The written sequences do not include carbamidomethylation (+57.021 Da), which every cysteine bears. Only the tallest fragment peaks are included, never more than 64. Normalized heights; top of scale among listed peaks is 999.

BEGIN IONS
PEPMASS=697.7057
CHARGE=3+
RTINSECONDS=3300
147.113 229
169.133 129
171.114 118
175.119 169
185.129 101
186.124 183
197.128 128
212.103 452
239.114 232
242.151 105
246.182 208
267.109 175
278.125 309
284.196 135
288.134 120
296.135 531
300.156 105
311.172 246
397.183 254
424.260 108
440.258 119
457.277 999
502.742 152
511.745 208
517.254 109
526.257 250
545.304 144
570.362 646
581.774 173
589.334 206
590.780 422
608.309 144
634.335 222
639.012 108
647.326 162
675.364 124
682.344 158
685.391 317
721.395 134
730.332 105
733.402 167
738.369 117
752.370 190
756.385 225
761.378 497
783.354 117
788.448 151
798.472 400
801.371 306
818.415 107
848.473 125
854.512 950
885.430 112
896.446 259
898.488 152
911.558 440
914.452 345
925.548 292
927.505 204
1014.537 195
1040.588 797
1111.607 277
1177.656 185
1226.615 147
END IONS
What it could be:
1. SAHTWFALHELLDLPNVK, near certain
Theoretical neutral mass: 2090.0949 Da
Mass error: +0.2 ppm
Share of listed intensity explained: 58%
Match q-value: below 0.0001
From protein: Sulfurtransferase (FRAAL0943, Q0RS56)
Species: Frankia alni
Neutral mass: 2090.095 Da
Marked peaks: 147.113 [y1], 246.182 [y2], 457.277 [y4], 570.362 [y5], 685.391 [y6], 798.472 [y7], 911.558 [y8], 1177.656 [y10], 589.334 [y10^2], 898.488 [y15^2], 296.135 [b3], 397.183 [b4], 730.332 [b6], 801.371 [b7], 914.452 [b8], 526.257 [b9^2], 590.780 [b10^2], 647.326 [b11^2], 761.378 [b13^2], 278.125 [b3-H2O], 783.354 [b7-H2O], 896.446 [b8-H2O], 517.254 [b9-H2O^2], 581.774 [b10-H2O^2], 752.370 [b13-H2O^2], 185.129 [internal AL], 212.103 [internal PN], 239.114 [internal HT], 267.109 [internal HE], 288.134 [internal TW], 311.172 [internal PNV]

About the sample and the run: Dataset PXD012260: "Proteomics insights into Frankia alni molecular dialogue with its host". Organism(s): Frankia alni ACN14a. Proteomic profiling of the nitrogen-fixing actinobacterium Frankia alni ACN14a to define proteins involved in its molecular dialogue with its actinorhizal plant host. The sample: strain: ACN14a. Enzymatic digestion was performed using trypsin. Instrument | Q Exactive.